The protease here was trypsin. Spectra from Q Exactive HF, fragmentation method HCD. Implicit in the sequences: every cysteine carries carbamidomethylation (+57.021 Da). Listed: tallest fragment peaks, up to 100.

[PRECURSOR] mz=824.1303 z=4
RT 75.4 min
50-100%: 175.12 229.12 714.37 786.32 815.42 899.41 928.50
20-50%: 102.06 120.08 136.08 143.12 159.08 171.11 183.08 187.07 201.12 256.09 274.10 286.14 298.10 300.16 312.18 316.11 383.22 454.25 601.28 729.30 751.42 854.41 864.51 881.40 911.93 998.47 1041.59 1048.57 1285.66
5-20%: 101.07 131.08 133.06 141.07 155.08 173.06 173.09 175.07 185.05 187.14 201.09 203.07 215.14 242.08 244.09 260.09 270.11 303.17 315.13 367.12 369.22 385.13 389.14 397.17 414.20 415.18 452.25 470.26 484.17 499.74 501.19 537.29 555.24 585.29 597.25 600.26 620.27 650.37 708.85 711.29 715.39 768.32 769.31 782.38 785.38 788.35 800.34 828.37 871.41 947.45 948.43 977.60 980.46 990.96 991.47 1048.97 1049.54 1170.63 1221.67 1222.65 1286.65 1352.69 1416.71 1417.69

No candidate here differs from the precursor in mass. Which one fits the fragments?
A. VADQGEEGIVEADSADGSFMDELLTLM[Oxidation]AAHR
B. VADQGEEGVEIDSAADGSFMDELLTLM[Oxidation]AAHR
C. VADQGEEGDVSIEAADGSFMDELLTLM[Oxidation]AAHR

A, peptide VADQGEEGIVEADSADGSFMDELLTLM[Oxidation]AAHR. Match counts for b and y ions: 26 for A, 23 for B and 23 for C.

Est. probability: 99%
Ion assignments:
815.42	y7
899.41	b9
229.12	int(VE)
786.32	b8
928.50	y8
714.37	y6
175.12	y1
102.06	Imm-E
751.42	y7-CH4SO
601.28	y5
312.18	y2
298.10	int(GEE-H2O)
454.25	y4
120.08	Imm-F
854.41	y15++
1041.59	y9
187.07	int(AD)
911.93	y16++
383.22	y3
201.12	int(VE-CO)
881.40	b9-H2O
316.11	int(GEE)
171.11	b2
143.12	a2
729.30	b7
998.47	b10
183.08	int(EA-H2O)
159.08	int(SA)
300.16	int(EGI)
1285.66	y11
286.14	b3
244.09	int(DQ)
1170.63	y10
315.13	int(ADQ)
871.41	a9
991.47	y18++ isotope
203.07	int(DS)
650.37	y6-CH4SO
414.20	b4
768.32	b8-H2O
415.18	int(VEAD)
1416.71	y12
947.45	y17++
600.26	b6
215.14	int(LT)
187.14	int(LT-CO)
173.09	int(EA-CO)
185.05	int(DS-H2O)
990.96	y18++
260.09	int(DGS)
175.07	int(DS-CO)
131.08	int(SA-CO)
201.09	int(EA)
782.38	y13++
711.29	b7-H2O
769.31	b8-NH3
980.46	b10-H2O
1352.69	y12-CH4SO
708.85	y12++
173.06	int(DG)
141.07	int(SA-H2O)
101.07	Imm-Q
397.17	b4-NH3
242.08	int(DGS-H2O)